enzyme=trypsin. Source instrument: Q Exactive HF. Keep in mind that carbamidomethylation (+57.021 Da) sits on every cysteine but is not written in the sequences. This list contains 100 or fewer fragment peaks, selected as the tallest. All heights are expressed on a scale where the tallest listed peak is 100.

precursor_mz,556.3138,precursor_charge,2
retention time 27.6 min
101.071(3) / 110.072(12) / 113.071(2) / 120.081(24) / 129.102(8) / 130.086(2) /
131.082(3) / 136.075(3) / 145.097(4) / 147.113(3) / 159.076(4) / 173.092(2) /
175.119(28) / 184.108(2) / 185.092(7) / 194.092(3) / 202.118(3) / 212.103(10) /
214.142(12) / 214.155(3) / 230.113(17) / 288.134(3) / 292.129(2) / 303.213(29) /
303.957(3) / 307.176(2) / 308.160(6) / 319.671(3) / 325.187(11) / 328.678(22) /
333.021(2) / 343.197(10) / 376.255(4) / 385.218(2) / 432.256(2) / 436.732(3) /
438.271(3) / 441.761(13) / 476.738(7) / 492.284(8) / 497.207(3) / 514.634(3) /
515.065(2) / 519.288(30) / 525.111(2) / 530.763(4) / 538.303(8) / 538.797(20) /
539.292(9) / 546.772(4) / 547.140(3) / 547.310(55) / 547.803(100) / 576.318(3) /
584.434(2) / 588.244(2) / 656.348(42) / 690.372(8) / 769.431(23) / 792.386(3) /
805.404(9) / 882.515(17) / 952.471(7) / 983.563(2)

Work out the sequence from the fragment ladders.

For precursor m/z 556.3138 and charge 2+: neutral mass 1110.613 Da.

Reading from the C-terminal end, the y series starts at water plus a proton (19.018):
y1 175.119: +156.101 = R
y2 303.213: +128.094 = K
y3 432.256: +129.043 = E
y4 519.288: +87.032 = S
y5 656.348: +137.060 = H
y6 769.431: +113.083 = L/I
y7 882.515: +113.084 = L/I
y8 983.563: +101.048 = T
Last y ion to MH+: 128.06 = Q

The b ions, taken from the N-terminus, build up from a proton (1.007):
b2 230.113: +229.106 = a gap consistent with Q + T
b3 343.197: +113.084 = L/I

QTLLHSEKR matches; calculated mass 1110.615 Da. The mass differences alone cannot distinguish L from I.

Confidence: 0.99
Interpreted peaks:
mz,ion
101.071,a1
110.072,imm. H
175.119,y1
202.118,a2
212.103,b2-H2O
230.113,b2
303.213,y2
319.671,y5-H2O++
325.187,b3-H2O
328.678,y5++
343.197,b3
385.218,y6++
432.256,y3
438.271,b4-H2O
441.761,y7++
492.284,y8++
519.288,y4
547.310,precursor-H2O++
547.803,precursor-NH3++
576.318,b5-NH3
656.348,y5
769.431,y6
792.386,b7-NH3
882.515,y7
983.563,y8